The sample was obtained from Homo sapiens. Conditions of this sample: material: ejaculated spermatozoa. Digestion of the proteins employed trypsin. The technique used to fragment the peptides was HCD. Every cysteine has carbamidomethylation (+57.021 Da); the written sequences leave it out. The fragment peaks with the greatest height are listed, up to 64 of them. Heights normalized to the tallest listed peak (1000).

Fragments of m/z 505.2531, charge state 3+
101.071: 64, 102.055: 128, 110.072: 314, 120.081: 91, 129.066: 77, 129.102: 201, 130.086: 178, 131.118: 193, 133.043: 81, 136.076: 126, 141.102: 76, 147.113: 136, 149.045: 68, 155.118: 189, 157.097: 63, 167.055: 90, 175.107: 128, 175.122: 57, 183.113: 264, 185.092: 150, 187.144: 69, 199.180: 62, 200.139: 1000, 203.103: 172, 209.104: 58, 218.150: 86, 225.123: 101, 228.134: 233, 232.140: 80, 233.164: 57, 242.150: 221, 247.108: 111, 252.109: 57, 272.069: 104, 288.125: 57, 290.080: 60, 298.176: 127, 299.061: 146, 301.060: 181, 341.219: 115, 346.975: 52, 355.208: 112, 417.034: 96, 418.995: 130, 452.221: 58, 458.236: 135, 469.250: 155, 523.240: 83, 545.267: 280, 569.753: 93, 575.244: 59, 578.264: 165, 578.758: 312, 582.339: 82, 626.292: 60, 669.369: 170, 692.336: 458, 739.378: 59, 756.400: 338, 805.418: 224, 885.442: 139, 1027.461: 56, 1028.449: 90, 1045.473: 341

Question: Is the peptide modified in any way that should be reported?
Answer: No, nothing to report.

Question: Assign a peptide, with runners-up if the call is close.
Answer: NLLQCESSLNHAK, very high

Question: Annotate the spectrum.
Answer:
- 101.071: Imm-Q
- 102.055: Imm-E
- 110.072: Imm-H
- 129.102: y1-H2O
- 130.086: y1-NH3
- 133.043: Imm-C(cam)
- 147.113: y1
- 200.139: a2
- 209.104: internal HA
- 218.150: y2
- 228.134: b2
- 242.150: internal LQ
- 252.109: internal NH
- 272.069: internal CE-H2O
- 290.080: internal CE
- 341.219: b3
- 355.208: y3
- 452.221: y4-NH3
- 469.250: y4
- 523.240: y9++
- 578.264: y10-H2O++
- 578.758: y10-NH3++
- 582.339: y5
- 669.369: y6
- 739.378: y7-NH3
- 756.400: y7
- 885.442: y8
- 1027.461: y9-H2O
- 1028.449: y9-NH3
- 1045.473: y9

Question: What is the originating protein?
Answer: Centrosome-associated protein ALMS1 (ALMS1, Q8TCU4), residues 2485 to 2497.

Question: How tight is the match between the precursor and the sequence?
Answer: Error in ppm: +1.3 (calculated m/z 505.2524).